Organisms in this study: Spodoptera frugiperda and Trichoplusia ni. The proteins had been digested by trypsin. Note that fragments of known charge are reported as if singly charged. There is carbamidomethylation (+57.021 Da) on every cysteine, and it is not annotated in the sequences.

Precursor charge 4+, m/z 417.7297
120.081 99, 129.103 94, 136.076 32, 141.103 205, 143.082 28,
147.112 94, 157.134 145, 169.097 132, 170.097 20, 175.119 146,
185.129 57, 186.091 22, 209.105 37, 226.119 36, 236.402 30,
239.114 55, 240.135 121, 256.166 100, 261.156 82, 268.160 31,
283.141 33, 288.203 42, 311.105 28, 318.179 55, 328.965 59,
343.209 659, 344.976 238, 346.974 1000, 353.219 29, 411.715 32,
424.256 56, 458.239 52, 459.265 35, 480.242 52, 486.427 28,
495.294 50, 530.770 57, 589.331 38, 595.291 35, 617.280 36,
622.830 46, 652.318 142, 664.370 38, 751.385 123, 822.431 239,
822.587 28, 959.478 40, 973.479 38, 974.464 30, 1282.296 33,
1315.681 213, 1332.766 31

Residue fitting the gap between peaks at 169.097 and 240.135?
The spacing comes out at 71.038. That corresponds to alanine (A), residue mass 71.037.

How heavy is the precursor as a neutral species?
1666.890 Da, i.e. (m/z − 1.00728) × 4.

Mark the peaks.
y3 = 343.209, y8 = 822.431, y13 = 1315.681, a2 = 141.103, y1 = 175.119, int AL-CO = 157.134, y6 = 652.318, b2 = 169.097, y7 = 751.385, b3 = 240.135, int AAL = 256.166, y10²⁺ = 530.770, int AL = 185.129, b5 = 424.256, int TH = 239.114, y9²⁺ = 480.242, y4 = 458.239, b6 = 495.294, y12²⁺ = 622.830, y9 = 959.478, int HA = 209.105, b10²⁺ = 459.265, y5 = 595.291, y8²⁺ = 411.715, b4 = 353.219, int AA = 143.082

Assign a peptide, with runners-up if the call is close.
PAALAALTHAVGHDPAR [almost certain, 99%]

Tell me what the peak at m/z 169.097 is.
The signal at m/z 169.097 corresponds to b2, namely the first 2 residues (PA), charge 1+.

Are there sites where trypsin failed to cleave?
None were missed.